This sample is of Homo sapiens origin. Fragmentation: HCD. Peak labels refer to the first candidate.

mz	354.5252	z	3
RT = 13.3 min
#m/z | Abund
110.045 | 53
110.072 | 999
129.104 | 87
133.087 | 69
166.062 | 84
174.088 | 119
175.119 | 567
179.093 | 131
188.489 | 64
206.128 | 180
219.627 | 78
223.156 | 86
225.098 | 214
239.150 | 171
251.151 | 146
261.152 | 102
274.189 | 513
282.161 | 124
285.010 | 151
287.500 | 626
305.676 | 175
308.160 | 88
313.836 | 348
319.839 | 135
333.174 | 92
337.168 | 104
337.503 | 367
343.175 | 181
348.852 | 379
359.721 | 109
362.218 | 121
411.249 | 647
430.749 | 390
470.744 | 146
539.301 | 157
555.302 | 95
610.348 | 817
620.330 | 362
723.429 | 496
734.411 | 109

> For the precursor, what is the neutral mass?
Evaluating 3 × (m/z − 1.00728) gives 1060.554 Da.

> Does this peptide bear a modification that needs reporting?
No, none to report.

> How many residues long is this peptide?
It has 9 residues.

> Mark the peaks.
imm(H): 110.072
y5: 610.348
y3: 411.249
y7³⁺: 287.500
y1: 175.119
y2: 274.189
y6: 723.429
y7²⁺: 430.749
precursor-NH3³⁺: 348.852
int. SH: 225.098
y3²⁺: 206.128
y5²⁺: 305.676
y4: 539.301
int. HL: 251.151
y6²⁺: 362.218
a2: 174.088
int. HL-CO: 223.156

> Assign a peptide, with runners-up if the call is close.
#1 NSHLAQHVR	99%